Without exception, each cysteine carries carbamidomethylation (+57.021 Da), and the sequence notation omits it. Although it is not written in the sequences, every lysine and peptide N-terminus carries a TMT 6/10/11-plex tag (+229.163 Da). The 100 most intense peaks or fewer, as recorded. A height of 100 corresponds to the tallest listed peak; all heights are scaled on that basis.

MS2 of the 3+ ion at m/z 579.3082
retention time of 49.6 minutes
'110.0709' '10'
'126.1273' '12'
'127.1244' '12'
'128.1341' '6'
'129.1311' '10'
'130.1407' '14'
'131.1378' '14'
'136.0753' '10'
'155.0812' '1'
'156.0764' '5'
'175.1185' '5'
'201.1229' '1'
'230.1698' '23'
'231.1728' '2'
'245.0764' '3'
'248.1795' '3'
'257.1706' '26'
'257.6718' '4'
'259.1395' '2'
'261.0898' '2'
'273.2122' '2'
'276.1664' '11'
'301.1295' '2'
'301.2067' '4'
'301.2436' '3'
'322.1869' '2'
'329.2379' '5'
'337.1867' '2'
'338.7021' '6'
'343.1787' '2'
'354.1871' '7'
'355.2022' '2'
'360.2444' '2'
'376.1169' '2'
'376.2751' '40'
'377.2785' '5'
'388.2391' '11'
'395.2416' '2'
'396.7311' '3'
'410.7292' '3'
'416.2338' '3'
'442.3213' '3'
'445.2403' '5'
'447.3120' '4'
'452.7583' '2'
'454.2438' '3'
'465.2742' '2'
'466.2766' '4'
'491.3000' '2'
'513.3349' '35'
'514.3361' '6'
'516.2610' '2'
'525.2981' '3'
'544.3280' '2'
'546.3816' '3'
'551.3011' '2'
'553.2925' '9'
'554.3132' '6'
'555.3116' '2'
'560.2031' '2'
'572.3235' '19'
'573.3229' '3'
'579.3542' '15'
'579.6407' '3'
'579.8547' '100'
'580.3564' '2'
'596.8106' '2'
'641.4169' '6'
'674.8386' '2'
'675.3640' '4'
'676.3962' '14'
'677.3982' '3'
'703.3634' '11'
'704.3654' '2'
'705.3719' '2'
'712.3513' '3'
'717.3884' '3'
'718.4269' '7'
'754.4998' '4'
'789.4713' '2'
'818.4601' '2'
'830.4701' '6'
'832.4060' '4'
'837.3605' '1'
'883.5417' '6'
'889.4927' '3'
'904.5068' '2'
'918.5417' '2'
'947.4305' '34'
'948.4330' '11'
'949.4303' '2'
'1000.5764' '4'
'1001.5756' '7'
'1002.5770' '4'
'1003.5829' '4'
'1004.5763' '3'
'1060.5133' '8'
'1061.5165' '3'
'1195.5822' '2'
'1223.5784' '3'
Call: ASPSMEDLYHK (confidence 0.99)
Calculated mass: 1734.9017 Da
Error: +0.6 ppm
Matched intensity: 58%
Bond coverage: 9 of 10
Precursor neutral mass: 1734.903 Da
Peptide ends: one end was not made by the enzyme
Order taken from the database: P3-S4
Peak identities: immonium H (110.07) | tag reporter (126.13) | tag reporter (127.12) | tag reporter (128.13) | tag reporter (129.13) | tag reporter (130.14) | tag reporter (131.14) | immonium Y (136.08) | tag ion (230.17) | tag ion 13C (231.17) | int(ED) (245.08) | y2(2+) (257.17) | y2(2+) 13C (257.67) | int(ME) (261.09) | a1 (273.21) | int(YH) (301.13) | b1 (301.21) | y3(2+) (338.70) | a2 (360.24) | int(MED) (376.12) | y1 (376.28) | y1 13C (377.28) | b2 (388.24) | y4(2+) (395.24) | y5(2+) (452.76) | y2 (513.33) | y2 13C (514.34) | a4 (544.33) | b4-H2O (554.31) | b4-H2O 13C (555.31) | int(PSMED) (560.20) | b4 (572.32) | b4 13C (573.32) | y9(2+) (674.84) | a5 (675.36) | y3 (676.40) | y3 13C (677.40) | b5 (703.36) | b5 13C (704.37) | b6 (832.41) | y5 (904.51) | b7 (947.43) | b7 13C (948.43) | b7 13C2 (949.43) | b8 (1060.51) | b8 13C (1061.52) | a9 (1195.58) | b9 (1223.58)

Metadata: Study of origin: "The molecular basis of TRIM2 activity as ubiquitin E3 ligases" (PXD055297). The study's record names Homo sapiens and Mus musculus. Enzyme: trypsin. Tandem mass spectra were obtained by HCD.